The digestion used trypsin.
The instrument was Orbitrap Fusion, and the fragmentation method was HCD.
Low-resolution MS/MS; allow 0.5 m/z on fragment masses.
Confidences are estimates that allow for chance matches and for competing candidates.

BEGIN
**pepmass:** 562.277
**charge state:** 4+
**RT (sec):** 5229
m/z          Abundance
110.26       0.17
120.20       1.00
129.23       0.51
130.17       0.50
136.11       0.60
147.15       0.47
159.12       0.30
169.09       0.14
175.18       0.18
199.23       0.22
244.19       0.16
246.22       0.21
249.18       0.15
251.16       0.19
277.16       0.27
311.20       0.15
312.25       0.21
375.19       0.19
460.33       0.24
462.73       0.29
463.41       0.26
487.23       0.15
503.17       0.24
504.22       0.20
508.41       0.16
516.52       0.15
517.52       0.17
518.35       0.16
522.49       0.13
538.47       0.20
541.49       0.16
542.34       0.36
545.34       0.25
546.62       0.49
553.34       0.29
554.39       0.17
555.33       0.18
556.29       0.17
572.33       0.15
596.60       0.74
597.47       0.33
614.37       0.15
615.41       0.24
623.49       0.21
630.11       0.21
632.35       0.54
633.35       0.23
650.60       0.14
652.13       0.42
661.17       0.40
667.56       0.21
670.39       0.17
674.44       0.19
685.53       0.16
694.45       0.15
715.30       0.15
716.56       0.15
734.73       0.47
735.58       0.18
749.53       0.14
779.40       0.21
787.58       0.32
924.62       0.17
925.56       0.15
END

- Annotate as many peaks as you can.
  * 147.15 = y1
* 246.22 = y2
* 545.34 = y4
* 674.44 = y5
* 787.58 = y6
* 924.62 = y7
* 596.60 = y10 2+
* 661.17 = y11 2+
* 734.73 = y12 2+
* 244.19 = b2
* 375.19 = b3
* 503.17 = b4
* 632.35 = b5
* 779.40 = b6
* 129.23 = y1-H2O
* 120.20 = F immonium
* 159.12 = W immonium
* 633.35 = b5 iso1

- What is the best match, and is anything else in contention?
  KDMQEM[Oxidation]FEAPVHLELWVK (confident)

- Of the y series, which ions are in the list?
  y1, y2, y4, y5, y6, y7, y10, y11 and y12.

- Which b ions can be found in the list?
  b2, b3, b4, b5 and b6.

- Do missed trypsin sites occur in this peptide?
  The peptide has 1, after K1.

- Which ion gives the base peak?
  The peak at m/z 120.20 comes from F immonium, that is, the immonium ion of phenylalanine.